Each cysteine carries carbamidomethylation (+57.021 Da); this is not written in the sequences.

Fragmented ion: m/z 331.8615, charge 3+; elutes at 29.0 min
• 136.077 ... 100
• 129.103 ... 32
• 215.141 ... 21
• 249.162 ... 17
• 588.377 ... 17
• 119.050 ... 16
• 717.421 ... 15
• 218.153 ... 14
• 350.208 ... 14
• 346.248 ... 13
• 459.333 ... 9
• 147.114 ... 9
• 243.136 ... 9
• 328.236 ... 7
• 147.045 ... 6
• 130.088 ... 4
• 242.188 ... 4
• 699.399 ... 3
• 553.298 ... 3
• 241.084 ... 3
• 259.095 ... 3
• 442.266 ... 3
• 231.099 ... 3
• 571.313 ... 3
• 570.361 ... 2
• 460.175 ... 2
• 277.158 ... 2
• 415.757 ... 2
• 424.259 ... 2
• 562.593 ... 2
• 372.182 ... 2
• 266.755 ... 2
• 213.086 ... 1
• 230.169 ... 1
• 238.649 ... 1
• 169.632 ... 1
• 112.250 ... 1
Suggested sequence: YLEELKAK (0.99)
Molecular formula: C46H76N10O14
Calculated mass: 992.5542 Da
Intensity explained: 87%
Source protein: Coiled-coil domain-containing protein 92 (CCDC92, Q53HC0)
Position in protein: 130-137
Residues whose order the peaks leave open: none
Fragment annotation: 129.103 = y1-H2O; 130.088 = y1-NH3; 136.077 = immonium Y; 147.114 = y1; 215.141 = int LE-CO; 218.153 = y2; 230.169 = y4++; 231.099 = int EE-CO; 241.084 = int EE-H2O; 242.188 = int LK; 243.136 = int LE; 249.162 = a2; 259.095 = int EE; 277.158 = b2; 328.236 = y3-H2O; 346.248 = y3; 350.208 = y6-H2O++; 372.182 = int LEE; 415.757 = y7++; 459.333 = y4; 570.361 = y5-H2O; 588.377 = y5; 717.421 = y6

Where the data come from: The sample was prepared from Homo sapiens. Digestion: trypsin. MS/MS fragmentation: HCD.